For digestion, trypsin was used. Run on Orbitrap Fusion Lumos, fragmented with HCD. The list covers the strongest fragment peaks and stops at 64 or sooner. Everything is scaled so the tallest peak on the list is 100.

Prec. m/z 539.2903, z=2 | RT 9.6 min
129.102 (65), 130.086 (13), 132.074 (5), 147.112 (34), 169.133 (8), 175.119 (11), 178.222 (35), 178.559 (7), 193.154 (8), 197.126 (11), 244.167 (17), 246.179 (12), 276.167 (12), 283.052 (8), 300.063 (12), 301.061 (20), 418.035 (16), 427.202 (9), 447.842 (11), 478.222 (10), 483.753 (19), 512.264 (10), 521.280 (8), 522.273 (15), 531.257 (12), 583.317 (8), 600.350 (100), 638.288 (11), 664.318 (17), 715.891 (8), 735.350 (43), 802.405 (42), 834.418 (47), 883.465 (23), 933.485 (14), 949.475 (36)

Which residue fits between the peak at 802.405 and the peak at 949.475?
The match is phenylalanine (F): gap 147.070, residue mass 147.068.

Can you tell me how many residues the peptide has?
Residue count: 9.

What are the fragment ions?
y1 175.119, y5 600.350, y7 802.405, y8 949.475, b2 276.167, b4 478.222, y5-NH3 583.317

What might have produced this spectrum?
KFSDPTVQR
Match probability: 98%

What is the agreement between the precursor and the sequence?
Theoretical m/z = 539.2880, thus error = +4.3 ppm.

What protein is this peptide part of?
Endoplasmic reticulum-localizing HSP70 protein (NyBiP1, A0AA86J4Q4, Pyropia yezoensis), residues 126 to 134 (shared; other genes: 2).

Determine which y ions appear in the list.
y1, y5, y7 and y8.